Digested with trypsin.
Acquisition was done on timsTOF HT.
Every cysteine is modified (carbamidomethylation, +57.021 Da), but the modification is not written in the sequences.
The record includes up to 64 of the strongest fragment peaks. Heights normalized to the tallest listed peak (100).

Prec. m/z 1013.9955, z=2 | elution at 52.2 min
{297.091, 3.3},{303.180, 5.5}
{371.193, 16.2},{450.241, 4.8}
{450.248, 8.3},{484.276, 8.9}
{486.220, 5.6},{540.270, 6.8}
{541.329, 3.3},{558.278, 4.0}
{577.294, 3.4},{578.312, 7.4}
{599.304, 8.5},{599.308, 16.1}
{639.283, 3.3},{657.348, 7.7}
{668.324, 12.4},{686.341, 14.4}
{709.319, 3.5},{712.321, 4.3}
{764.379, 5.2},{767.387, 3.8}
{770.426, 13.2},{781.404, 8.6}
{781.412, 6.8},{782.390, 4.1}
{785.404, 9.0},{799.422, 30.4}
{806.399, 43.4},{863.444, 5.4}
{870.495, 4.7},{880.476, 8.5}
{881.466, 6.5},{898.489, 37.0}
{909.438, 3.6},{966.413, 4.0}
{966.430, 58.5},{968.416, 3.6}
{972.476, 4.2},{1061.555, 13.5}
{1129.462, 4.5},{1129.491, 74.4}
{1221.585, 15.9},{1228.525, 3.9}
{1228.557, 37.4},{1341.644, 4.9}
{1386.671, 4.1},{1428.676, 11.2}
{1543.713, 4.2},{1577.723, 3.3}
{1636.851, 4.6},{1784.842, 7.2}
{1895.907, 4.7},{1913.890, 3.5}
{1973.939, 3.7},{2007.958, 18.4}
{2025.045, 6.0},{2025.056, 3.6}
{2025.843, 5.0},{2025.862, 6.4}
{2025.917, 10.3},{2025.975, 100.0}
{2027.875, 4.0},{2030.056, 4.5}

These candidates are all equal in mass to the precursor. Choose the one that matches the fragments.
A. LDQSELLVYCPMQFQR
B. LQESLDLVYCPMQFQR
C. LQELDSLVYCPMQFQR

C. The number of matched b and y ions is 15 for A, 16 for B and 20 for C.

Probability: 0.99
Peak labels: y2 at 303.180; b3 at 371.193; y3 at 450.248; b4 at 484.276; int QELD at 486.220; y4 at 578.312; b5 at 599.304; b6-H2O at 668.324; b6 at 686.341; b7-H2O at 781.412; b7-NH3 at 782.390; b7 at 799.422; y6 at 806.399; a8 at 870.495; b8-H2O at 880.476; b8-NH3 at 881.466; b8 at 898.489; y7 at 966.430; b9 at 1061.555; y8 at 1129.491; b10 at 1221.585; y9 at 1228.557; y10 at 1341.644; y11 at 1428.676; y12 at 1543.713; b13 at 1577.723; y15 at 1913.890